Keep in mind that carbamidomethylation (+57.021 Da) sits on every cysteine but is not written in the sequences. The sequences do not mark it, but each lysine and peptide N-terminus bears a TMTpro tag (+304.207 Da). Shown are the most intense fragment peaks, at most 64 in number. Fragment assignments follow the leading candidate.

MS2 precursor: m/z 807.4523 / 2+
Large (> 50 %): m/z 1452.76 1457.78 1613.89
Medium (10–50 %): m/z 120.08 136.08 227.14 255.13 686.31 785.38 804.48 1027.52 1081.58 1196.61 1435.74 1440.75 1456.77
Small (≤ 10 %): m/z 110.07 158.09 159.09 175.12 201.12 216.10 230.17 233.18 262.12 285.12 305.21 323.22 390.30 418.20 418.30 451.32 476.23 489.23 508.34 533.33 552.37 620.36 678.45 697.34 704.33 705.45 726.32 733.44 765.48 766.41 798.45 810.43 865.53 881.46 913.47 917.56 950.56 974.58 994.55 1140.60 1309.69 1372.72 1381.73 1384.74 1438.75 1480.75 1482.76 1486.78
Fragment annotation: y1 at 175.12, y6 at 697.34, y7 at 810.43, y8 at 881.46, y9 at 994.55, y10 at 1081.58, y11 at 1196.61, b1 at 418.30, b2 at 533.33, b3 at 620.36, b4 at 733.44, b5 at 804.48, b6 at 917.56, b7 at 974.58, y1-NH3 at 158.09, y4-NH3 at 476.23, a1 at 390.30, a4 at 705.45, p-H2O^2 at 798.45, p at 1613.89, Imm-F at 120.08, cleaved tag at 305.21
Proposed sequence: LDSIALGFNFGR
Estimated probability: 0.99
Molecular formula: C68[13C]7H117N17[15N]2O20; Share of listed intensity explained: 37%; Cleavages seen: 8 of 11; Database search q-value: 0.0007; Neutral mass: 1612.890 Da; Peptide ends: one end was not made by the enzyme; Order taken from the database: F8-G11

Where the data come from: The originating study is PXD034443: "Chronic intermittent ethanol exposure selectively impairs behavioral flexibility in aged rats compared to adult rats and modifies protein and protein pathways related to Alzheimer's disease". The biological source of the sample is Rattus norvegicus. Recorded for this sample: material: hippocampus; time: young adult (8 weeks old at start); tmt mix: ethanol gavage and water gavage rats; fraction: 18. The protein sample was treated with trypsin for digestion. Measured on Q Exactive HF.